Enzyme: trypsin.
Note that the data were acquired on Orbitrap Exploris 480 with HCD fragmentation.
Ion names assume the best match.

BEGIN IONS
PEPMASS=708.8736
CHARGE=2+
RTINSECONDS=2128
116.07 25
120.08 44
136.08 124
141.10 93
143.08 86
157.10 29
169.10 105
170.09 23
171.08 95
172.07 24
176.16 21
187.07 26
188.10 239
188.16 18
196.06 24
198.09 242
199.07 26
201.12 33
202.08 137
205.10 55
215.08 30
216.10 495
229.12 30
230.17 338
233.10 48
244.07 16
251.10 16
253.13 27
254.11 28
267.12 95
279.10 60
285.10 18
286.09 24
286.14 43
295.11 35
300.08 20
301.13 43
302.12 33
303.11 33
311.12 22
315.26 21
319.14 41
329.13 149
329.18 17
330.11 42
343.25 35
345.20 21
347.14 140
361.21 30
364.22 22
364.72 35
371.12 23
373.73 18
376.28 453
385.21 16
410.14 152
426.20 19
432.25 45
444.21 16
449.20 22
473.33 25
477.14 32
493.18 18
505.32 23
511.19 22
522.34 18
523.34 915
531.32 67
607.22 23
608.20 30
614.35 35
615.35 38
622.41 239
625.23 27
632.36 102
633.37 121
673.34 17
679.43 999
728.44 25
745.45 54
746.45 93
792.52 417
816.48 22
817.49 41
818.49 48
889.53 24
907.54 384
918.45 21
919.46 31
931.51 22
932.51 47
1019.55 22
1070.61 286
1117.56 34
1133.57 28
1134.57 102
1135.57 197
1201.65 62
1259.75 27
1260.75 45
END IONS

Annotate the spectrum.
immonium F: 120.08
immonium Y: 136.08
internal-GV: 157.10
a2+: 188.10
b2-H2O+: 198.09
b2-NH3+: 199.07
internal-DL-CO: 201.12
internal-TM-CO: 205.10
internal-TM-H2O: 215.08
b2+: 216.10
internal-DL: 229.12
intact tag: 230.17
internal-TM: 233.10
internal-YD-CO: 251.10
internal-MY-CO: 267.12
internal-YD: 279.10
internal-DLG: 286.14
internal-MY: 295.11
a3+: 319.14
b3-H2O+: 329.13
b3-NH3+: 330.11
b3+: 347.14
y1+: 376.28
internal-DLGV: 385.21
internal-MYD: 410.14
internal-YDLG: 449.20
b4-NH3+: 493.18
internal-TMYD: 511.19
y2+: 523.34
b5-H2O+: 607.22
b5-NH3+: 608.20
y3+: 622.41
b5+: 625.23
y4+: 679.43
y5+: 792.52
y6-H2O+: 889.53
y6+: 907.54
y7+: 1070.61
y8+: 1201.65

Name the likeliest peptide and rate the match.
NTMYDLGVFK(tmt) (confident, 99%)